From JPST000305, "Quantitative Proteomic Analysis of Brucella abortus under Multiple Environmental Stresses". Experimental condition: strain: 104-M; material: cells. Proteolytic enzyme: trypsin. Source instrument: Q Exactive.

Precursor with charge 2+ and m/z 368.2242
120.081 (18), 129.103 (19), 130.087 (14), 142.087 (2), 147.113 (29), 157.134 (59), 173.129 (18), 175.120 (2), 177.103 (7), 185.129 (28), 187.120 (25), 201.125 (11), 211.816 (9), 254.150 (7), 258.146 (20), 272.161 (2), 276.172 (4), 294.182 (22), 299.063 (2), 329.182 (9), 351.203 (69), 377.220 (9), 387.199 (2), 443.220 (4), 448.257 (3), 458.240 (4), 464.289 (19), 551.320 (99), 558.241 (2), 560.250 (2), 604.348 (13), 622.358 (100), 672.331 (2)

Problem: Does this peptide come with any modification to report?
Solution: Modifications to report: none.

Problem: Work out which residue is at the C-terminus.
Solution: Lysine, K.

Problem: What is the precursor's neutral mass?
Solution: The calculation (m/z − 1.00728) × 2 returns 734.434 Da.

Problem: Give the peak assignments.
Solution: 147.11 -> y1, 294.18 -> y2, 351.20 -> y3, 464.29 -> y4, 551.32 -> y5, 622.36 -> y6, 185.13 -> b2, 272.16 -> b3, 129.10 -> y1-H2O, 130.09 -> y1-NH3, 276.17 -> y2-H2O, 604.35 -> y6-H2O, 254.15 -> b3-H2O, 157.13 -> a2, 173.13 -> SI-CO internal, 201.13 -> SI internal, 258.15 -> SIG internal, 329.18 -> ASIG internal, 120.08 -> immonium F

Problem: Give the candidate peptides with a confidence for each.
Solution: LASIGFK (confidence 99%)